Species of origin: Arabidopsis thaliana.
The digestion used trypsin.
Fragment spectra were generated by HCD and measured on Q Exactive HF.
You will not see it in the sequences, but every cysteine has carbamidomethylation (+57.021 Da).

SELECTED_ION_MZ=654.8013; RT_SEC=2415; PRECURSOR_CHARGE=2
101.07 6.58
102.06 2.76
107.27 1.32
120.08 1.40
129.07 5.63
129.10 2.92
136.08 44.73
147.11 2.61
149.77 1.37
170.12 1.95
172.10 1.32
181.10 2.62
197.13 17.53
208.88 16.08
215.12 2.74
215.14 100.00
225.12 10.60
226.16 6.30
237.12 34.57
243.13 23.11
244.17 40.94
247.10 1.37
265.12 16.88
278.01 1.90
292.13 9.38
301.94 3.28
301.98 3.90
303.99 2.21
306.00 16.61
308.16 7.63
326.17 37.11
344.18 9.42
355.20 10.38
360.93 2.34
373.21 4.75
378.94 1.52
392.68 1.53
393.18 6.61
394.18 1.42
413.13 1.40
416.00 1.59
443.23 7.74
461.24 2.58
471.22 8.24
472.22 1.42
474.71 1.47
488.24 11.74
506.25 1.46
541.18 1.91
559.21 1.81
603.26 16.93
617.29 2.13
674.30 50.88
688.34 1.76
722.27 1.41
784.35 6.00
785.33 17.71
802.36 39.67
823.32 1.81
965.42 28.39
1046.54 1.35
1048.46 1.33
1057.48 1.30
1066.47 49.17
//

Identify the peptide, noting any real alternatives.
1. EITYQADDEPK, near certain

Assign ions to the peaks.
| m/z | ion |
|---|---|
| 101.07 | imm(Q) |
| 102.06 | a1 |
| 129.10 | y1-H2O |
| 136.08 | imm(Y) |
| 147.11 | y1 |
| 215.14 | a2 |
| 225.12 | b2-H2O |
| 226.16 | y2-H2O |
| 237.12 | int. TY-CO |
| 243.13 | b2 |
| 244.17 | y2 |
| 265.12 | int. TY |
| 292.13 | int. YQ |
| 326.17 | b3-H2O |
| 344.18 | b3 |
| 355.20 | y3-H2O |
| 373.21 | y3 |
| 392.68 | y7-H2O^2+ |
| 393.18 | int. TYQ |
| 474.71 | y8-NH3^2+ |
| 488.24 | y4 |
| 603.26 | y5 |
| 617.29 | b5-H2O |
| 674.30 | y6 |
| 688.34 | b6-H2O |
| 784.35 | y7-H2O |
| 785.33 | y7-NH3 |
| 802.36 | y7 |
| 965.42 | y8 |
| 1048.46 | y9-H2O |
| 1066.47 | y9 |

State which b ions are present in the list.
b2 and b3.

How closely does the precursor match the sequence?
Theoretical m/z = 654.8013, thus error = -0.1 ppm.

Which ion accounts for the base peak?
m/z 215.14 is assigned as a2, that is, the first 2 residues (EI), charge 1+, minus CO.

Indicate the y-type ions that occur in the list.
y1, y2, y3, y4, y5, y6, y7, y8 and y9.